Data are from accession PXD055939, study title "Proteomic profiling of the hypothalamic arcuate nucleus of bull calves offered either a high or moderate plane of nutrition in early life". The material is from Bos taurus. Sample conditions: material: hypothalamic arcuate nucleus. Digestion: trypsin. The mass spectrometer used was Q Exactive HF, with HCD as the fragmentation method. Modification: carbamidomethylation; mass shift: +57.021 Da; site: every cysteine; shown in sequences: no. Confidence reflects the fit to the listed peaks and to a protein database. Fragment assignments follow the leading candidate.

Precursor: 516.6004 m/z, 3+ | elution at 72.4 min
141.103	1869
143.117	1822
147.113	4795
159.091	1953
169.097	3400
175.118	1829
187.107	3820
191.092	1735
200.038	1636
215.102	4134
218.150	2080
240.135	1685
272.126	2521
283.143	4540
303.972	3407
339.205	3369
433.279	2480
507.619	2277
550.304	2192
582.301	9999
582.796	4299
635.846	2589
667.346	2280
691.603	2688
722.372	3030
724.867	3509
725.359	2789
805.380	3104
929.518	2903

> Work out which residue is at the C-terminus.
K (lysine).

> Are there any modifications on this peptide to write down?
Yes, list oxidation on M6.

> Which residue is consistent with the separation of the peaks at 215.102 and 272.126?
Observed 57.024, residue mass 57.021, matched to glycine (G).

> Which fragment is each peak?
147.113 y1, 187.107 a2, 215.102 b2, 218.150 y2, 272.126 b3, 582.301 y10²⁺, 667.346 y12²⁺, 724.867 y13²⁺, 929.518 y8

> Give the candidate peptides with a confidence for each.
1) VDGISM(ox)SFHNLLAK - 0.99

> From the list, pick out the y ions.
y1, y2, y8, y10, y12 and y13.

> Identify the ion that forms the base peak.
mz=582.301; ion=y10²⁺; description=the last 10 residues (SMSFHNLLAK), charge 2+

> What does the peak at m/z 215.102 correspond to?
m/z 215.102 is b2: the first 2 residues (VD), charge 1+.

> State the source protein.
AP-3 complex subunit delta-1 (AP3D1, Q865S1), residues 1128 to 1141 (other genes whose proteins hold it: 5).